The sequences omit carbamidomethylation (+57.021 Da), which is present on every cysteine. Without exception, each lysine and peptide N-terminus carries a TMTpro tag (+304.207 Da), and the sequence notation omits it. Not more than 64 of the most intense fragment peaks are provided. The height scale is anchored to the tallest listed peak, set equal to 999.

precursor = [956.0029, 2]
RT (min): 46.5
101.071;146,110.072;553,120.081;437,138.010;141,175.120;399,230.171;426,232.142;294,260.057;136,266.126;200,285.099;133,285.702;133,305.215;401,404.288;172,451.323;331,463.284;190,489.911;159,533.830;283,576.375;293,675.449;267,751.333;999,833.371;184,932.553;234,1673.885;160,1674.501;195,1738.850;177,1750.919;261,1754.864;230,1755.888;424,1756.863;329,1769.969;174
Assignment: GTLVQELDFENEGR
Estimated confidence: very likely, 90%
Could also be: none
Formula: C76[13C]7H132N20[15N]2O29; Precursor mass error: +10.8 ppm; Backbone bonds with an ion: 7 of 13; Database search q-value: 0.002; Protein match: Uncharacterized aarF domain-containing protein kinase 5 (Adck5, Q80V03); Residues: 270-283; Residues whose order the peaks leave open: G1-T2, Q5-E6, L7-D8, F9-E12
Explained peaks: 751.333 [y6+], 120.081 [Imm-F], 305.215 [tag ion], 175.120 [y1+], 232.142 [y2+], 576.375 [b3+], 675.449 [b4+], 932.553 [b6+], 463.284 [b2+], 101.071 [Imm-Q]

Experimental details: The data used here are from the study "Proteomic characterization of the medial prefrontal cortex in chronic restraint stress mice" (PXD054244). The origin of the sample is Mus musculus. Recorded for this sample: material: medial prefrontal cortex. Proteolytic enzyme: trypsin. For these measurements the instrument was Orbitrap Fusion Lumos.